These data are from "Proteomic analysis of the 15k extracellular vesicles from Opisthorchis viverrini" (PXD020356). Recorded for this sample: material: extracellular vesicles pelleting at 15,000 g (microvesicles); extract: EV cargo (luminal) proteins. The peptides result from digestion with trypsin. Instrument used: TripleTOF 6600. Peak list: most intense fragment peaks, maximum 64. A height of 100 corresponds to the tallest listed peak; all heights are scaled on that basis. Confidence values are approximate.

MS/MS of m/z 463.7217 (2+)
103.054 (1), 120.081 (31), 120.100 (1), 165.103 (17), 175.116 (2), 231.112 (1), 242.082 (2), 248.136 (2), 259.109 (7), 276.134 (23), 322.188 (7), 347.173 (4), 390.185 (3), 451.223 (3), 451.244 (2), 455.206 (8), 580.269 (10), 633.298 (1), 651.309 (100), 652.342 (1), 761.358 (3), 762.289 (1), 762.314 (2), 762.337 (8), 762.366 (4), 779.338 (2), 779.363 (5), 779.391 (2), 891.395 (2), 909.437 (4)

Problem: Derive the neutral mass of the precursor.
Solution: First m/z − 1.00728, then × 2: 925.429 Da.

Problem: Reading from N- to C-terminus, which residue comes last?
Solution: Arginine, i.e. R.

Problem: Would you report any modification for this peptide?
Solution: No, none.

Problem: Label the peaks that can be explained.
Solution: y1 = 175.116; y2 = 322.188; y3 = 451.223; y4 = 580.269; y5 = 651.309; y6 = 779.363; y6 2+ = 390.185; b2 = 276.134; b3 = 347.173; y5-H2O = 633.298; y6-H2O = 761.358; y6-NH3 = 762.337; b2-NH3 = 259.109; a2 = 248.136; p-NH3 2+ = 455.206; F immonium = 120.081

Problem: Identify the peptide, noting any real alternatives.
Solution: FQAEEFR, 0.99